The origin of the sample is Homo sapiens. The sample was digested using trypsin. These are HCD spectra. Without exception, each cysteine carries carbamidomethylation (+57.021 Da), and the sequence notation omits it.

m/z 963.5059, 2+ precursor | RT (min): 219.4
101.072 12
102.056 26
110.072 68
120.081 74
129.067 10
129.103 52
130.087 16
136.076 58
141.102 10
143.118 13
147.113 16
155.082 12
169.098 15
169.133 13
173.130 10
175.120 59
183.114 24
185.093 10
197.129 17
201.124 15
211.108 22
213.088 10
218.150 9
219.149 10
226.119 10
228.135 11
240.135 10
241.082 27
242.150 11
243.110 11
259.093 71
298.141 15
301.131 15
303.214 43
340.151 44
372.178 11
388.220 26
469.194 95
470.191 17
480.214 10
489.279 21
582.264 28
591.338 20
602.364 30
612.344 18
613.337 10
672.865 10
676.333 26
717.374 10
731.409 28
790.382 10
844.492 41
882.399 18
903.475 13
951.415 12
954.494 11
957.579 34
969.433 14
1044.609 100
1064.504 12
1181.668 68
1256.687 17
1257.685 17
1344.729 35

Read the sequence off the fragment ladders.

Precursor: m/z 963.5059; charge: 2+; neutral mass: 1924.997 Da.

y ions read from the C-terminal end; the starting point is water plus a proton (19.018):
y1 175.120: +156.102 = R
y2 303.214: +128.094 = K
y 489.279: +186.065 = a gap that could be W, or A + D, or E + G
y 602.364: +113.085 = L/I
y 731.409: +129.045 = E
y 844.492: +113.083 = L/I
y 957.579: +113.087 = L/I
y 1044.609: +87.030 = S
y 1181.668: +137.059 = H
y 1344.729: +163.061 = Y
Last y -> MH+ (whole peptide): 581.28 = an open gap

Reading from the N-terminal end, the b series starts at a proton (1.007):
b 211.108: +210.101 = an open gap
b 340.151: +129.043 = E
b 469.194: +129.043 = E
b 882.399: +413.205 = an open gap
b 969.433: +87.034 = S

b 469.194 plus y 1344.729 differs from the neutral mass plus two protons by 113.09 = L/I

These steps get as far as {210.101}EELYHSLLEL{186.065}KR, leaving the gaps open. Leu and Ile weigh the same, so both are written L.

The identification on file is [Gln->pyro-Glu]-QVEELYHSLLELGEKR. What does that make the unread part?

- [Gln->pyro-Glu]-QV: calculated 210.100, observed 210.101
- GE: calculated 186.064, observed 186.065
The peptide's calculated mass is 1924.989 Da.

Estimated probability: 99%
Matched peaks:
101.07	immonium Q
102.06	immonium E
110.07	immonium H
136.08	immonium Y
173.13	internal-SL-CO
175.12	y1+
183.11	a2+
201.12	internal-SL
211.11	b2+
241.08	internal-EE-H2O
259.09	internal-EE
301.13	internal-YH
303.21	y2+
340.15	b3+
372.18	internal-EEL
469.19	b4+
489.28	y4+
591.34	y10++
602.36	y5+
672.87	y11++
731.41	y6+
844.49	y7+
882.40	b7+
951.42	b8-H2O+
954.49	p-H2O++
957.58	y8+
969.43	b8+
1044.61	y9+
1064.50	b9-H2O+
1181.67	y10+
1344.73	y11+